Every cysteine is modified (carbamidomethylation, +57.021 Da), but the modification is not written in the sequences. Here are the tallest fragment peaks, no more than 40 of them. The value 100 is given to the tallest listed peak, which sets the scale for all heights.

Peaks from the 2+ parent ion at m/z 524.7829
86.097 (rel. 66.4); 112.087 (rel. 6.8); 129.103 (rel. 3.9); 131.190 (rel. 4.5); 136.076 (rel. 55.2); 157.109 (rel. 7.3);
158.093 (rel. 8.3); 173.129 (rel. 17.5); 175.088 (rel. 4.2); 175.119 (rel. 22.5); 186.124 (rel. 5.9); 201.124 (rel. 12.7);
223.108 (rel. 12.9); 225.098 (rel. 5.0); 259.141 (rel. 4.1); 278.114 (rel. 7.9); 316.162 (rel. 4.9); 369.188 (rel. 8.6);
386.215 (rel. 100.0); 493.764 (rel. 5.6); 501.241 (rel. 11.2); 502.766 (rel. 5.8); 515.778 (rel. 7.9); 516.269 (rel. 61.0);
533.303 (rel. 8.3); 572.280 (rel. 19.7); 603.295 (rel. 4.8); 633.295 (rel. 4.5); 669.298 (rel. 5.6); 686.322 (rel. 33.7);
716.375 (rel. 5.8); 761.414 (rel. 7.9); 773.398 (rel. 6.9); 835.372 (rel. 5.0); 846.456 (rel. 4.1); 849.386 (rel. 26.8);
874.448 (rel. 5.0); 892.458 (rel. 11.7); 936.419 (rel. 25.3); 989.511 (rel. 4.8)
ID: RMVESLGTR (very strong, 99%)
Modified residues: none
Theoretical neutral mass: 1047.5495 Da
Precursor mass error: +1.7 ppm
Matched intensity: 39%
From protein: Hypoxanthine phosphoribosyltransferase (hpt, D8E030)
Position in protein: 113-121
Species: Segatella baroniae
Measured neutral mass: 1047.551 Da
Residues whose order the peaks leave open: V3-E4
Fragment ions: 86.097: imm(L/I), 516.269: b4, 175.119: y1, 892.458: y8, 533.303: y5, 158.093: y1-NH3, 515.778: p-H2O^2, 761.414: y7, 157.109: y1-H2O, 773.398: b7, 112.087: imm(R-NH3), 716.375: b6, 874.448: b8, 316.162: y3-NH3, 603.295: b5, 259.141: y2-NH3, 846.456: a8
Apparently also in the isolation window: ISYNADPNR/2 at m/z 525.25, with 201.124: b2, 386.215: y3, 501.241: y4, 572.280: y5, 686.322: y6, 849.386: y7, 936.419: y8

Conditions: The sample material stems from Segatella baroniae B14. Prevotella bryantii B14 was grown anaerobically with or without monensin (ethanol vehicle control) and sampled over 72 h for label-free proteomics. The design compares monensin-treated and control cultures across time points, with triplicate cultures. Sample details: strain: B14; material: cells; medium: M2-B. The sample was digested using trypsin. Mass spectrometer Q Exactive HF, fragmentation HCD.